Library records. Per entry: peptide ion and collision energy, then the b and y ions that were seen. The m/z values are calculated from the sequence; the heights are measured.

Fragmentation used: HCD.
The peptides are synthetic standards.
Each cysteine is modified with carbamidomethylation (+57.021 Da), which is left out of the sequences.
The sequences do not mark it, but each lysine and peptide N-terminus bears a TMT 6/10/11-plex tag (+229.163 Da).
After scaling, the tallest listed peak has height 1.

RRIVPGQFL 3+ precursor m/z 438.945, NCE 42
454.803:1.00 b6++
518.833:0.30 b7++
132.102:0.29 y1
377.766:0.18 b4++
426.292:0.16 b5++
271.690:0.14 b2++
279.170:0.10 y2
328.232:0.10 b3++
908.599:0.06 b6
386.271:0.05 b1
542.372:0.03 b2

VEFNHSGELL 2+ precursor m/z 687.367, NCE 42
719.393:1.00 b4
458.281:0.36 b2
605.350:0.31 b3
428.729:0.27 b5++
329.239:0.18 b1
472.245:0.16 b6++
500.756:0.14 b7++
565.277:0.10 b8++
245.186:0.05 y2
856.451:0.04 b5
132.102:0.02 y1

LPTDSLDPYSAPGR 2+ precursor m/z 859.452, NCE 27
747.378:1.00 y7
971.525:0.51 b7
343.254:0.48 b1
656.382:0.19 b4
1375.649:0.18 y13
1062.521:0.09 y10
175.119:0.04 y1
329.193:0.04 y3
688.328:0.04 y13++
856.498:0.02 b6
1318.673:0.02 b10
400.230:0.01 y4
487.262:0.01 y5
541.355:0.01 b3
743.414:0.01 b5
862.405:0.01 y8
1389.710:0.01 b11

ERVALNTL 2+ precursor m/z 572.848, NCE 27
507.301:1.00 b7++
456.777:0.44 b6++
233.150:0.33 y2
912.546:0.13 b6
798.503:0.12 b5
359.213:0.11 b1
399.755:0.11 b5++
132.102:0.07 y1
343.213:0.07 b4++
347.193:0.07 y3
786.483:0.06 y7
515.314:0.05 b2
685.419:0.04 b4

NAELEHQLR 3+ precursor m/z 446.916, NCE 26
544.293:1.00 b3
553.320:0.71 y4
277.164:0.64 y4++
416.262:0.57 y3
657.377:0.43 b4
786.419:0.43 b5
415.250:0.36 b2
682.363:0.36 y5
462.243:0.21 b6++
175.119:0.14 y1
288.203:0.14 y2
398.227:0.14 y6++
462.749:0.14 y7++
526.272:0.14 b7++
341.685:0.07 y5++
344.213:0.07 b1
795.447:0.07 y6

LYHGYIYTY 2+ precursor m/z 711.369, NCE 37
350.703:1.00 b4++
506.318:0.45 b2
700.398:0.41 b4
432.234:0.27 b5++
863.461:0.21 b5
343.254:0.15 b1
643.377:0.14 b3
283.129:0.08 y2
182.081:0.07 y1
976.545:0.04 b6
488.776:0.03 b6++